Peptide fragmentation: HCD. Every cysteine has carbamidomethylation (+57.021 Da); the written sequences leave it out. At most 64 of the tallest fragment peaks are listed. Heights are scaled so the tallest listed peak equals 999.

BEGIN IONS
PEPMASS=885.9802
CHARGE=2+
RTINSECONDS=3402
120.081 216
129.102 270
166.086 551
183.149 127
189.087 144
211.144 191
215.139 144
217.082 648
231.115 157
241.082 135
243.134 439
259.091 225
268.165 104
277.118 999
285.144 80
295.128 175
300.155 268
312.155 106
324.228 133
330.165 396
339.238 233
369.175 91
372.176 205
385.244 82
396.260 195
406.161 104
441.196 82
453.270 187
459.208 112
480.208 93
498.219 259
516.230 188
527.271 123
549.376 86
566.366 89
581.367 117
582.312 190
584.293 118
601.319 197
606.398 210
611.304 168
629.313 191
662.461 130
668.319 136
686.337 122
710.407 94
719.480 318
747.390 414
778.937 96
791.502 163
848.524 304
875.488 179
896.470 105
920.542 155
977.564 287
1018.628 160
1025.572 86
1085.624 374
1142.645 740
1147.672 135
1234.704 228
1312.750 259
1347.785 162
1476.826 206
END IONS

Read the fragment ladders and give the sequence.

The precursor m/z of 885.9802 at charge 2+ translates to a neutral mass of 1769.946 Da.

y series | from C-terminus | start H2O + H+ (19.018):
y1 166.086: +147.068 = F
y2 295.128: +129.042 = E
y? 747.390: +452.262 = residues not identified by this step
y? 875.488: +128.098 = K
y? 1085.624: +210.136 = tentatively L/I + P, order unknown
y? 1142.645: +57.021 = G
y? 1312.750: +170.105 = tentatively A + V, or G + L/I, order unknown
Step from the last y ion to MH+: 458.20 = residues not identified by this step

From a start of one proton (1.007), the b ions read from the N-terminal end:
b2 217.082: +216.075 = tentatively D + T, or E + S, order unknown
b3 330.165: +113.083 = L/I
b4 459.208: +129.043 = E
b5 516.230: +57.022 = G
b6 629.313: +113.083 = L/I
b7 686.337: +57.024 = G
b9 896.470: +210.133 = tentatively L/I + P, order unknown
b? 1234.704: +338.234 = residues not identified by this step
b? 1347.785: +113.081 = L/I
b? 1476.826: +129.041 = E
What remains between the final b ion and the whole peptide (MH+, less water)? 276.12 = tentatively E + F, order unknown

Joining the ladders at b 1234.704 and y 747.390: 210.13 = tentatively L/I + P, order unknown

Together the steps give [216.075 Da]LEGLG[210.133 Da]K[210.13 Da]LEEF, with each open stretch written as its mass. Any L could be I.

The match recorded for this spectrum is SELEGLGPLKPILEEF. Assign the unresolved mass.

216.075 = SE (calculated 216.075)
210.133 = PL (calculated 210.137)
210.13 = PI (calculated 210.137)
Whole peptide: calculated 1769.945 Da, measured 1769.946.

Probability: 99%
Peak identities: 277.118 y2-18 | 1142.645 y10 | 217.082 b2 | 166.086 y1 | 243.134 int(EL) | 747.390 y6 | 330.165 b3 | 1085.624 y9 | 300.155 int(LEG) | 498.219 b5-18 | 1312.750 y12 | 339.238 int(PLK) | 1234.704 b12 | 259.091 int(EE) | 120.081 imm. F | 1476.826 b14 | 372.176 int(ELE) | 601.319 a6 | 396.260 int(GPLK) | 629.313 b6 | 211.144 int(PL) | 582.312 int(PILEE) | 516.230 b5 | 453.270 int(PILE) | 875.488 y7 | 295.128 y2 | 611.304 b6-18 | 1347.785 b13 | 189.087 a2 | 215.139 int(EL-28) | 668.319 b7-18 | 241.082 int(EE-18) | 324.228 int(PIL) | 662.461 int(PLKPIL) | 183.149 int(PL-28) | 686.337 b7 | 459.208 b4 | 312.155 b3-18 | 896.470 b9 | 268.165 int(LGP) | 406.161 y3-18 | 549.376 int(PLKPI) | 441.196 b4-18